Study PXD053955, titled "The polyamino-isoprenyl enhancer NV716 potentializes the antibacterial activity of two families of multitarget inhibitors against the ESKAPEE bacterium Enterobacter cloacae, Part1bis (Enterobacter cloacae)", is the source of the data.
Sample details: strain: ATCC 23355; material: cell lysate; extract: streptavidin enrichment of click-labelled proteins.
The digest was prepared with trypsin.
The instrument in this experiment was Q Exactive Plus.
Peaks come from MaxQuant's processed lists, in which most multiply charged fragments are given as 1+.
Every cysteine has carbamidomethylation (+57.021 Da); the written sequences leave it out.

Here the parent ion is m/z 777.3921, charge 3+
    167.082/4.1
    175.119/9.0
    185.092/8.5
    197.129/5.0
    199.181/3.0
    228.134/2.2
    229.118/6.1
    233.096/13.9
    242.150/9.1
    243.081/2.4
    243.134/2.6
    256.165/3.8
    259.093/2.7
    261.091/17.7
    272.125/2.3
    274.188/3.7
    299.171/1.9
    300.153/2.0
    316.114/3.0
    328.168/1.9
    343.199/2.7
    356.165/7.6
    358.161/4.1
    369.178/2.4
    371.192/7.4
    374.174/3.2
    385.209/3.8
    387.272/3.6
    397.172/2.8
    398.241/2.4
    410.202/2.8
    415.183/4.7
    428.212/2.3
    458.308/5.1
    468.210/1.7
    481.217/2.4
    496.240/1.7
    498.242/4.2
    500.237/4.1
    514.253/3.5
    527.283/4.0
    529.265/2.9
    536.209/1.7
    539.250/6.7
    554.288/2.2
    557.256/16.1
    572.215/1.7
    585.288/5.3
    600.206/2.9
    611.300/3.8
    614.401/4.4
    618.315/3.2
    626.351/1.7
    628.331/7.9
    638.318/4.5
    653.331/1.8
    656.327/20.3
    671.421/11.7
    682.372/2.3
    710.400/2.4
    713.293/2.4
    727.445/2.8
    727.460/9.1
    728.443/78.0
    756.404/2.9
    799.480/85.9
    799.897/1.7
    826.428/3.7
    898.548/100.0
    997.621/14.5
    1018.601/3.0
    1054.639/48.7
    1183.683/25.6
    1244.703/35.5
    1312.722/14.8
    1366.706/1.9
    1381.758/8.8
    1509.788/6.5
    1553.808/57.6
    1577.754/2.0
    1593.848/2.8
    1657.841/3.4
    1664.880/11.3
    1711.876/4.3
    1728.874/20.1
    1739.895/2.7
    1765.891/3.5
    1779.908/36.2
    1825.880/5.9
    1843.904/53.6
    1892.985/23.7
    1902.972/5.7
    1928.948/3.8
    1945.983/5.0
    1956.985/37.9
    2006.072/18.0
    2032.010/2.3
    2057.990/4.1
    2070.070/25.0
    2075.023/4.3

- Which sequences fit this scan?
  EMLLDAM(ox)EHPEKYPQLTIR - 99%

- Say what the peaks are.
  175.119 -> y1; 233.096 -> a2; 243.081 -> b2-H2O; 261.091 -> b2; 300.153 -> int. LDA; 343.199 -> int. QLT; 356.165 -> b3-H2O; 374.174 -> b3; 682.372 -> y11-H2O++; 727.445 -> y6; 1018.601 -> y8; 1244.703 -> y10; 1381.758 -> y11; 1593.848 -> y13-CH4SO; 1657.841 -> y13; 1664.880 -> y14-CH4SO; 1728.874 -> y14; 1779.908 -> y15-CH4SO; 1825.880 -> y15-H2O; 1843.904 -> y15; 1892.985 -> y16-CH4SO; 1956.985 -> y16; 2006.072 -> y17-CH4SO; 2070.070 -> y17

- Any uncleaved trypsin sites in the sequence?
  1: after K12.

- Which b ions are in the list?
  b2 and b3.